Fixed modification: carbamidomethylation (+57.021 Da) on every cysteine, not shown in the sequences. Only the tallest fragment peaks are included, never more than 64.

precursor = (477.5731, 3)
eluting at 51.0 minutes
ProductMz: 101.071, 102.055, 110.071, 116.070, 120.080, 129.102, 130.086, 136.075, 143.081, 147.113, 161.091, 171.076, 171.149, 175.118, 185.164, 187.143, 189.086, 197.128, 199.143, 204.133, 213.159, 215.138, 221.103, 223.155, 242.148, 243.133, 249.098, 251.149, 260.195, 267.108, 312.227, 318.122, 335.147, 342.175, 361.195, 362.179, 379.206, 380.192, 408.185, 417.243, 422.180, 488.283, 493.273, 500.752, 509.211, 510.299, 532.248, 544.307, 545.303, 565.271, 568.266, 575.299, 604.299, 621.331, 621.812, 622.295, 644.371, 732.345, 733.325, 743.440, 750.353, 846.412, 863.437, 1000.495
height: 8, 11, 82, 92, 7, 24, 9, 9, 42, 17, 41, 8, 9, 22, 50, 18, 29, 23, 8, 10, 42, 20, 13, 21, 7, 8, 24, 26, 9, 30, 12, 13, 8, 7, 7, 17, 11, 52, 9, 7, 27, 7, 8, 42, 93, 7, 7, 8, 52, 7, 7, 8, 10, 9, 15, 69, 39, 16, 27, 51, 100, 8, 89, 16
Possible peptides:
* STLEHLQISSCR (0.99)
Modified residues: only the fixed ones; Molecular formula: C58H99N19O21S; Monoisotopic mass: 1429.6984 Da; Backbone bonds with an ion: 10 of 11; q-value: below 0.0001; Observed mass: 1429.697 Da; Stretches of unproven order: S1-T2
Peak labels:
immonium Q	101.071
immonium E	102.055
immonium H	110.071
a2+	161.091
b2-H2O+	171.076
y1+	175.118
int. TL-CO	187.143
b2+	189.086
int. TL-H2O	197.128
int. TL	215.138
int. HL-CO	223.155
int. LQ	242.148
int. LE	243.133
int. EH-H2O	249.098
int. HL	251.149
int. EH	267.108
y2-NH3+	318.122
y2+	335.147
int. LEH-H2O	362.179
int. HLQ	379.206
int. LEH	380.192
y3+	422.180
int. LEHL	493.273
y8++	500.752
y4+	509.211
y9++	565.271
b5+	568.266
y10++	621.812
y5+	622.295
y6-H2O+	732.345
y6-NH3+	733.325
y6+	750.353
y7-NH3+	846.412
y7+	863.437
y8+	1000.495

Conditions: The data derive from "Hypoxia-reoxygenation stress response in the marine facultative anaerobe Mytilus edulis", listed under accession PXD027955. The origin of the sample is Mytilus edulis. Proteins were digested with trypsin. The mass spectrometer was Q Exactive.